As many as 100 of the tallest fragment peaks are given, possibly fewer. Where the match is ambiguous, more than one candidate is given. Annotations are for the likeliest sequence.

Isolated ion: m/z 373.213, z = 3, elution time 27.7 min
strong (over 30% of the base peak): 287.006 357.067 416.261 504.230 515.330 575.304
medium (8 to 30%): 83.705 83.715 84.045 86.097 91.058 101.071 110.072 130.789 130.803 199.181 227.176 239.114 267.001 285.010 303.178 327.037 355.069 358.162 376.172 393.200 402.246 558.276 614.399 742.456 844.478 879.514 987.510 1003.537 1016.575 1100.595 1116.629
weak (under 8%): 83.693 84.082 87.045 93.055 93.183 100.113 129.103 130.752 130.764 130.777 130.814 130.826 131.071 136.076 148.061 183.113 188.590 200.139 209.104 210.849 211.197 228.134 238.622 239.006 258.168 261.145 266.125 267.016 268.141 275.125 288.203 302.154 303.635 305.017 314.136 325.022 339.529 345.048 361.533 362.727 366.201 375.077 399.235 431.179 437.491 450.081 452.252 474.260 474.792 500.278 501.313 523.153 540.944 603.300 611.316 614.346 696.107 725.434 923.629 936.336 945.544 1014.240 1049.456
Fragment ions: y2 +RI 288.203 | y3 +Q 416.261 | y4 +V 515.330 | y4(2+) 258.168 | y5 +V 614.399 | y6 +Q 742.456 | y7 +H 879.514 | y8 +H 1016.575 | y8(3+) 339.529 | b2 +TH 239.114 | b3 +H 376.172 | b3(2+) 188.590 | b4 +Q 504.230 | b5 +V 603.300 | b5(2+) 302.154 | y3-NH3 399.235 | y6-NH3 725.434 | y8-NH3(2+) 500.278 | b3-H2O 358.162 | a5 575.304 | immonium Q-NH3 84.045 | immonium L/I 86.097 | immonium Q 101.071 | immonium H 110.072
Best hit: THHQVVQRI (0.99)
Modifications: none | Formula: C48H80N18O13 | Calculated mass: 1116.6152 Da | Matched intensity: 40% | Protein: Na(+)/H(+) exchange regulatory cofactor NHE-RF2 (NHERF2, Q15599) | Protein positions: 68-76 | Organism: Homo sapiens | Measured neutral mass: 1116.617 Da | Residues whose order the peaks leave open: R8-I9

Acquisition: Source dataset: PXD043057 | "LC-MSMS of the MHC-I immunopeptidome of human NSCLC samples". Biological source: Homo sapiens. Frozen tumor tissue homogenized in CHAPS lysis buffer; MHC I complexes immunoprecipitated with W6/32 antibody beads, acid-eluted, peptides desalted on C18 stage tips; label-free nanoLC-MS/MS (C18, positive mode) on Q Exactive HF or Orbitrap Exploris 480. Sample conditions: material: lung tumor tissue; clinical group: non-small cell lung carcinoma; extract: MHC class I immunoprecipitation (W6/32), eluted peptides. A protease was not used on the sample before the peptides were measured.